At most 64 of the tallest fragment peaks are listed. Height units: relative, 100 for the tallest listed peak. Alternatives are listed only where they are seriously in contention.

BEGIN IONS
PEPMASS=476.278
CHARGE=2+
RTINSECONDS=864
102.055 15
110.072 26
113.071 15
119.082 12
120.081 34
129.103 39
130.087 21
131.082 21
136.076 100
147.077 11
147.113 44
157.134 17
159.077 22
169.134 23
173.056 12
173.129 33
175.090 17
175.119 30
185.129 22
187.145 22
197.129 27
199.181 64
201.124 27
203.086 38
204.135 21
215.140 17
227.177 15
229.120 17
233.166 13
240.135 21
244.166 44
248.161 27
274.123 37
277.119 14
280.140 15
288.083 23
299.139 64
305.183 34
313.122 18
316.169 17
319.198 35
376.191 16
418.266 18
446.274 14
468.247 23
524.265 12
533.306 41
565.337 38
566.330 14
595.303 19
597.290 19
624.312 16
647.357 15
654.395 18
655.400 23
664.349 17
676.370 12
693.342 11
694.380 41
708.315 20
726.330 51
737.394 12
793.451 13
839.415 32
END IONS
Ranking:
  AAHMLALPK: 0.90
Mods: none
Elemental formula: C43H74N12O10S
Monoisotopic mass: 950.5372 Da
Backbone bonds with an ion: 5 of 8
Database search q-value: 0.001
Peak labels:
- imm. H, 110.072
- y1-H2O, 129.103
- y1-NH3, 130.087
- y1, 147.113
- y2, 244.166
- b3, 280.140
- b5, 524.265
- b6, 595.303

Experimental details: The sample was sourced from Arabidopsis thaliana. Conditions of this sample: strain: T87 cell line; material: cultured cells; genotype: stably expressing 3xFLAG-10xHis-NRPE1 and GFP; extract: anti-FLAG affinity purified Pol V complex; medium: JPL3 medium. The proteins had been digested by trypsin. Recorded with HCD fragmentation (instrument: Q Exactive).